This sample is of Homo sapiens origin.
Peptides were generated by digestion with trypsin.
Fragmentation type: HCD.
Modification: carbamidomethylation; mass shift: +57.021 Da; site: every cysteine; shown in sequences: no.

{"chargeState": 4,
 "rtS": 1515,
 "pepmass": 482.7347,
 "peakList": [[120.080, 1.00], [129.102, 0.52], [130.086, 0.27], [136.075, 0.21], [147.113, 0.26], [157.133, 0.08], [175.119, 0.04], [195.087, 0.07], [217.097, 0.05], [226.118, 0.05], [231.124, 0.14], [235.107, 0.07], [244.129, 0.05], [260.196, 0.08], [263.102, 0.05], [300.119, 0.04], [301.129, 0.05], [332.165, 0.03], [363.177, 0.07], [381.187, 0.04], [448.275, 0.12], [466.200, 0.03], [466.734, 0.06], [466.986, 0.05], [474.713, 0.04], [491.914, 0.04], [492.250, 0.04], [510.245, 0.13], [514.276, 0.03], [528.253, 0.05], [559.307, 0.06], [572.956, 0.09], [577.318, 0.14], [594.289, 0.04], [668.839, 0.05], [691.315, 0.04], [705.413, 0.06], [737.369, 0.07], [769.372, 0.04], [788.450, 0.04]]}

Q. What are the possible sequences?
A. FDKHYEQQM[+15.9949]KESTLK (near certain, 99%)

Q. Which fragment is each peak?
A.
- 120.08: imm. F
- 129.10: y1-18
- 130.09: y1-17
- 136.08: imm. Y
- 147.11: y1
- 235.11: a2
- 244.13: int DK
- 260.20: y2
- 263.10: b2
- 301.13: int HY
- 381.19: int DKH
- 448.28: y4
- 466.20: b7-17(2+)
- 466.73: precursor-64(4+)
- 466.99: precursor-64(4+) 13C
- 474.71: b7(2+)
- 510.25: b4-18
- 528.25: b4
- 559.31: y5-18
- 577.32: y5
- 594.29: y14(3+)
- 691.32: b5
- 705.41: y6
- 737.37: y12-64(2+)
- 769.37: y12(2+)
- 788.45: y7-64

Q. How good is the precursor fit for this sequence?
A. Against the calculated m/z of 482.7359, the error is -2.5 ppm.

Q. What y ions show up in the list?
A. y1, y2, y4, y5, y6, y12 and y14.

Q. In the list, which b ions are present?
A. b2, b4, b5 and b7.

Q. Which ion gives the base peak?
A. m/z 120.080 is assigned as imm. F, that is, the immonium ion of phenylalanine.